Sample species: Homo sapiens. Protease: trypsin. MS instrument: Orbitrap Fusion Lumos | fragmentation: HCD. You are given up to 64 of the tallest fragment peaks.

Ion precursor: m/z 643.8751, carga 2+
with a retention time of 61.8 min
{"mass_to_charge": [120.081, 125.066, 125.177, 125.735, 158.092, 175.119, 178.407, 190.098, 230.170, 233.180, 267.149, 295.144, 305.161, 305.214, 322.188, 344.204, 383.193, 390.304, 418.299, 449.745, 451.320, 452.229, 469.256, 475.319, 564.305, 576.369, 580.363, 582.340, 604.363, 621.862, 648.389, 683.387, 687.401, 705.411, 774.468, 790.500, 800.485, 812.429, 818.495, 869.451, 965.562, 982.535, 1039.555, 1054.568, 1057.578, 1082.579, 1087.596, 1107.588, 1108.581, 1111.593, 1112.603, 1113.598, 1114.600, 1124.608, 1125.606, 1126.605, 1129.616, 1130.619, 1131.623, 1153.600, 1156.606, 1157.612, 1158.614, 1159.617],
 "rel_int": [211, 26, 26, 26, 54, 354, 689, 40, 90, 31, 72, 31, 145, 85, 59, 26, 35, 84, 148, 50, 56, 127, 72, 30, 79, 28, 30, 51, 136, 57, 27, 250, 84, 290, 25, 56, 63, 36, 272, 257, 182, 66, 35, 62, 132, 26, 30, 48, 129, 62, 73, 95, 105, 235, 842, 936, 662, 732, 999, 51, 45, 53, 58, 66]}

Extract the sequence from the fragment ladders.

From precursor m/z 643.8751 and charge 2+, the neutral mass comes to 1285.736 Da.

Stepping through the y ions from the C-terminus, beginning from water plus a proton (19.018):
y1 175.119: +156.101 = R
y2 322.188: +147.069 = F
y3 469.256: +147.068 = F
y4 582.340: +113.084 = L/I
y5 683.387: +101.047 = T
y6 812.429: +129.042 = E
y7 869.451: +57.022 = G
From the last y ion to the intact peptide (MH+): 417.29 = L/I with the terminal +304.21

b ions in order from the N-terminus, measured from a proton (1.007):
b1 418.299: +417.292 = L/I with the terminal +304.21
b2 475.319: +57.020 = G
b3 604.363: +129.044 = E
b4 705.411: +101.048 = T
b5 818.495: +113.084 = L/I
b6 965.562: +147.067 = F
From the final b ion to the whole peptide (MH+ minus water): 303.17 = a gap that could be F + R

The matched sequence, (tmtpro)-IGETIFFR, has a theoretical mass of 1285.736 Da. The mass differences alone cannot distinguish L from I.

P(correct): 99%
Identified fragments:
175.119	y(1)
705.411	b(4)
818.495	b(5)
869.451	y(7)
683.387	y(5)
120.081	imm(F)
965.562	b(6)
418.299	b(1)
305.161	y(2)-NH3
604.363	b(3)
452.229	y(3)-NH3
305.214	whole tag
687.401	b(4)-H2O
390.304	a(1)
469.256	y(3)
800.485	b(5)-H2O
322.188	y(2)
790.500	a(5)
158.092	y(1)-NH3
582.340	y(4)
812.429	y(6)
475.319	b(2)
576.369	a(3)